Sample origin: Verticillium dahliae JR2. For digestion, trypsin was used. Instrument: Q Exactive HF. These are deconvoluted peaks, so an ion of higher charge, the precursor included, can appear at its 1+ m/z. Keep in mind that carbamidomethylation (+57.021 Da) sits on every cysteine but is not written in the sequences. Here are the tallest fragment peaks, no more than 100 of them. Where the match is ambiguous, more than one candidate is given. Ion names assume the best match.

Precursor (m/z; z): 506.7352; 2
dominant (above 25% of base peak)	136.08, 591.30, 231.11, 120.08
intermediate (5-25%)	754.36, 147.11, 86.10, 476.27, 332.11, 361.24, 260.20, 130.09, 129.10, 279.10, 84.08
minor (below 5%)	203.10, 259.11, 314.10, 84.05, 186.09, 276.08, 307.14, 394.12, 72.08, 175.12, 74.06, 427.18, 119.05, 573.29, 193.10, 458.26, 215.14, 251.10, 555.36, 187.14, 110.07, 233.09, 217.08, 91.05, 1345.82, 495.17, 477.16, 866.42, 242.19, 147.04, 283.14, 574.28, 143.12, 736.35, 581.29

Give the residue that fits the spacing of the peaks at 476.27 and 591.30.
It works out to 115.03, which fits aspartate (D) (residue mass 115.03).

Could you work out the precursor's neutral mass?
The m/z less the proton mass (1.00728), all multiplied by 2, is 1011.456 Da.

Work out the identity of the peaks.
imm. Y	136.08
y5	591.30
a2	231.11
imm. F	120.08
y6	754.36
y1	147.11
imm. L/I	86.10
y4	476.27
int. DDT	332.11
y3	361.24
y2	260.20
y1-NH3	130.09
y1-H2O	129.10
int. YD	279.10
imm. K-NH3	84.08
b2	259.11
int. DDT-H2O	314.10
a1	84.05
int. YDD	394.12
imm. T	74.06
y5-H2O	573.29
y4-H2O	458.26
int. TL	215.14
int. YD-CO	251.10
int. TL-CO	187.14
int. DT	217.08
int. YDDT	495.17
y2-H2O	242.19
y5-NH3	574.28
y6-H2O	736.35

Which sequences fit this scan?
[-17.0265]-QFYDDTLK, 99%

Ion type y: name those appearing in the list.
y1, y2, y3, y4, y5 and y6.

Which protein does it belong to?
fumarate reductase (NADH) (BJF96_g4313, A0AA44WKN3), residues 67 to 74; the same sequence is also encoded elsewhere (other genes: 1).

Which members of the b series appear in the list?
b2.